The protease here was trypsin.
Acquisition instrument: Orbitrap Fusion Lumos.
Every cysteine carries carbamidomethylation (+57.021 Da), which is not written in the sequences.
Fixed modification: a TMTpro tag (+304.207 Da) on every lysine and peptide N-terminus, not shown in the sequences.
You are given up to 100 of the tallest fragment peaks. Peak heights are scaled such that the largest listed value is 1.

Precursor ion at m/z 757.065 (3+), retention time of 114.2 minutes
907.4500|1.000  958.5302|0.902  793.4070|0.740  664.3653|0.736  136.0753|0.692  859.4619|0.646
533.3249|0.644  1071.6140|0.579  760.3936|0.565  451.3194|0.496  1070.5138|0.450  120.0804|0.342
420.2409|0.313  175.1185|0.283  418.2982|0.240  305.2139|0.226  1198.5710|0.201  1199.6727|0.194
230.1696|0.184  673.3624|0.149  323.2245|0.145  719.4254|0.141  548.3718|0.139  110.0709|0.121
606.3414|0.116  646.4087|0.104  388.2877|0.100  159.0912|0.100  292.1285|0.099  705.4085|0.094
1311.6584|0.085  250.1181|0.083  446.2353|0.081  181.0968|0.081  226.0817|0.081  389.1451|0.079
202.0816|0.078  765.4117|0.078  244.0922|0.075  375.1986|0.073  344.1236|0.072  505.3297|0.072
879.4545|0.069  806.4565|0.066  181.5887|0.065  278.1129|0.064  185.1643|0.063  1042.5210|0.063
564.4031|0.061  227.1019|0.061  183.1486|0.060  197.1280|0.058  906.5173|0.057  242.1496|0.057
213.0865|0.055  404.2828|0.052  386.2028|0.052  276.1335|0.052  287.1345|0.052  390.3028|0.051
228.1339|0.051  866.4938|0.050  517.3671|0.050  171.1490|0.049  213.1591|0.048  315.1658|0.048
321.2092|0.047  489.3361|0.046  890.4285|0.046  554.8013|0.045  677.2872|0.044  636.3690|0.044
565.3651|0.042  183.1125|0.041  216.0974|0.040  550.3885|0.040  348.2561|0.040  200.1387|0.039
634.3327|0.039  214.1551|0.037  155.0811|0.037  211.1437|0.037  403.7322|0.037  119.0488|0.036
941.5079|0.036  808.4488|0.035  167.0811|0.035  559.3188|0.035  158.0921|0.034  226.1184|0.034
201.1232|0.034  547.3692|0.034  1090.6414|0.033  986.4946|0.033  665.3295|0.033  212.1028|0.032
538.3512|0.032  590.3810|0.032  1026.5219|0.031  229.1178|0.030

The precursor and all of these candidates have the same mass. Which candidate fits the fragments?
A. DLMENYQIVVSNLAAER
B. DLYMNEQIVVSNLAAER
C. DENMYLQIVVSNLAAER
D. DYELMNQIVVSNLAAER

A; DLMENYQIVVSNLAAER.

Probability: 0.99
Matched peaks:
| m/z | ion |
|---|---|
| 907.4500 | b5 |
| 958.5302 | y9 |
| 793.4070 | b4 |
| 664.3653 | b3 |
| 136.0753 | Imm-Y |
| 859.4619 | y8 |
| 533.3249 | b2 |
| 1071.6140 | y10 |
| 760.3936 | y7 |
| 1070.5138 | b6 |
| 420.2409 | b1 |
| 175.1185 | y1 |
| 305.2139 | whole tag |
| 1198.5710 | b7 |
| 1199.6727 | y11 |
| 673.3624 | y6 |
| 292.1285 | YQ internal |
| 1311.6584 | b8 |
| 250.1181 | NY-CO internal |
| 446.2353 | y4 |
| 226.0817 | EN-H2O internal |
| 202.0816 | SN internal |
| 765.4117 | a4 |
| 244.0922 | EN internal |
| 375.1986 | y3 |
| 505.3297 | a2 |
| 879.4545 | a5 |
| 278.1129 | NY internal |
| 185.1643 | IV-CO internal |
| 1042.5210 | a6 |
| 242.1496 | QI internal |
| 386.2028 | SNLA internal |
| 287.1345 | y2-NH3 |
| 228.1339 | NL internal |
| 213.1591 | IV internal |
| 315.1658 | SNL internal |
| 890.4285 | b5-NH3 |
| 636.3690 | a3 |
| 216.0974 | EN-CO internal |
| 200.1387 | NL-CO internal |
| 214.1551 | QI-CO internal |
| 941.5079 | y9-NH3 |
| 559.3188 | y5 |
| 158.0921 | y1-NH3 |